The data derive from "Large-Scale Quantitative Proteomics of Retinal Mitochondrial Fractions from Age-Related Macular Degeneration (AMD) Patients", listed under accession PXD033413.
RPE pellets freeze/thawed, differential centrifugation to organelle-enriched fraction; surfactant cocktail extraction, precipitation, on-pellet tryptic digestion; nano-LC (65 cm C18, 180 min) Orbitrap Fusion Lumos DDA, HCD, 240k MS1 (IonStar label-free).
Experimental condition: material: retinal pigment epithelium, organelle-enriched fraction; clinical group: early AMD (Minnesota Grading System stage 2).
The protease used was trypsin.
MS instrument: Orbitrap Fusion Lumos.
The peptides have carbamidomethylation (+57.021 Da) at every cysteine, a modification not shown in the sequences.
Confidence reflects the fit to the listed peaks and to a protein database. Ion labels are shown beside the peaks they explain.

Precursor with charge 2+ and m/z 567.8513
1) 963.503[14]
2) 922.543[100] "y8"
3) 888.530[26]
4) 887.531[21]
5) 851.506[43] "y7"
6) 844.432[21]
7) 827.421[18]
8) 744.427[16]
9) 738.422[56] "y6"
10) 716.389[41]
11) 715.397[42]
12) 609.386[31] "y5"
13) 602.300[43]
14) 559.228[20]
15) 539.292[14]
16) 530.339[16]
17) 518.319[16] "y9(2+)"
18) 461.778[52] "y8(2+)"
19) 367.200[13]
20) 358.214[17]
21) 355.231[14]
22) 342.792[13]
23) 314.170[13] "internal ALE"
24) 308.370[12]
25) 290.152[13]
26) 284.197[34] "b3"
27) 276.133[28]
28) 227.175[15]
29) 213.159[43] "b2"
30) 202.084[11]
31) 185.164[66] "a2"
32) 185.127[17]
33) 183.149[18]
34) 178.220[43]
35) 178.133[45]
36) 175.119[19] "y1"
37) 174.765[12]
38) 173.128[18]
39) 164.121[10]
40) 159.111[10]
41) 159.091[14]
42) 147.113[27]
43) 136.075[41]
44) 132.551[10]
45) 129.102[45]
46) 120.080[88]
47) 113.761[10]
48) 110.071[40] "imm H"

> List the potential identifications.
#1 VLALEHLLAR - almost certain

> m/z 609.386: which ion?
m/z 609.386 represents y5, namely the last 5 residues (HLLAR), charge 1+.

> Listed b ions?
b2 and b3.